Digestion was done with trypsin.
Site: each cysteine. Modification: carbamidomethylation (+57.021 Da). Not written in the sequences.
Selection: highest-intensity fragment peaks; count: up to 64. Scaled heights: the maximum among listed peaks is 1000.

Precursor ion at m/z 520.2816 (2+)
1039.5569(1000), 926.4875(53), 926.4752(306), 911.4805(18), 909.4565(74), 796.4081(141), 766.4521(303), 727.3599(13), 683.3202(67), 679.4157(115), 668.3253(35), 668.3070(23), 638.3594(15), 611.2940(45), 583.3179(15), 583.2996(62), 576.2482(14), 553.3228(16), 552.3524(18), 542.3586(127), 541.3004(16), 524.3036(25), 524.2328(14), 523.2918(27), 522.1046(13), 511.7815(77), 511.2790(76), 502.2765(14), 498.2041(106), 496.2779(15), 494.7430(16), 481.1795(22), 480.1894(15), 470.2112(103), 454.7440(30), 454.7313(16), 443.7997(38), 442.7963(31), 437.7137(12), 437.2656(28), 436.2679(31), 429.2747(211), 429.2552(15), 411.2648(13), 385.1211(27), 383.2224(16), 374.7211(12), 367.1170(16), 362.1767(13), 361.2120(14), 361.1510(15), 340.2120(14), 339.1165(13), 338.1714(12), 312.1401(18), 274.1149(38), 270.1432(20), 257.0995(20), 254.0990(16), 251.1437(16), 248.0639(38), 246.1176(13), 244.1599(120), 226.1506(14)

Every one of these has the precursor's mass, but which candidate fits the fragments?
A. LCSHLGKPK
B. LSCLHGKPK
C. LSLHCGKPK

Selected: A, LCSHLGKPK. The matched b and y ions number 11 for A, 8 for B and 5 for C.

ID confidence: near certain
Ion assignments: precursor (1039.56), y7 (766.45), y4 (429.27), b7 (796.41), y5 (542.36), y2 (244.16), y6 (679.42), b4 (498.20), a4 (470.21), precursor-NH3 2+ (511.78), precursor-H2O 2+ (511.28), y8-NH3 (909.46), a5 (583.30), y8 (926.49), b5 (611.29), b2 (274.11), b6 (668.33), y8-H2O 2+ (454.74), b4-H2O (480.19), b3 (361.15), y6 2+ (340.21), y4-H2O (411.26), y7-H2O 2+ (374.72)